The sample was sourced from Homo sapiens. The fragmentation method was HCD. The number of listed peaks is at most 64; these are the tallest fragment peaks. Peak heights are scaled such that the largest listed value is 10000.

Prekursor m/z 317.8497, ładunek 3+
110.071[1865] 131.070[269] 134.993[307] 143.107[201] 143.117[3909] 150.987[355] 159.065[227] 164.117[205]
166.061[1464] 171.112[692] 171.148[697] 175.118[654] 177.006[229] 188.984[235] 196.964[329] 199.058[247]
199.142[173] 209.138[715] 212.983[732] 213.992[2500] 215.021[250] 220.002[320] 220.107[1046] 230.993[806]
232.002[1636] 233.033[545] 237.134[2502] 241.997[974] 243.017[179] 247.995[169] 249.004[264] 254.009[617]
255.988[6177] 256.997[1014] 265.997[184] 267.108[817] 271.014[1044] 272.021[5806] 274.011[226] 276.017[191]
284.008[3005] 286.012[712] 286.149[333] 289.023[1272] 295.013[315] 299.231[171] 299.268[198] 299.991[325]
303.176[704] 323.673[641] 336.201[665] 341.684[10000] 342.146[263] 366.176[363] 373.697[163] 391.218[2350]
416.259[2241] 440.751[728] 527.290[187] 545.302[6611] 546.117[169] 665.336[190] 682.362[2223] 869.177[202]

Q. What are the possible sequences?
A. AVVHEIQR
Chance of being right: 98%

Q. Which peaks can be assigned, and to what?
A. Imm-H 110.07, a2 143.12, b2 171.11, int. VV-28 171.15, y1 175.12, int. VV 199.14, int. VH-28 209.14, int. VH 237.13, int. HE 267.11, y2-17 286.15, y2 303.18, int. VVH 336.20, y5(2+) 341.68, int. VHE 366.18, y6(2+) 391.22, y3 416.26, y7(2+) 440.75, y4-18 527.29, y4 545.30, y5-17 665.34, y5 682.36

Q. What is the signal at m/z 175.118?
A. The ion observed at m/z 175.118 is y1. It represents the last residue (R), charge 1+.

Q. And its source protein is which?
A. Cytochrome P450 2C8 (CYP2C8, P10632), residues 350 to 357 (shared; other genes: 3).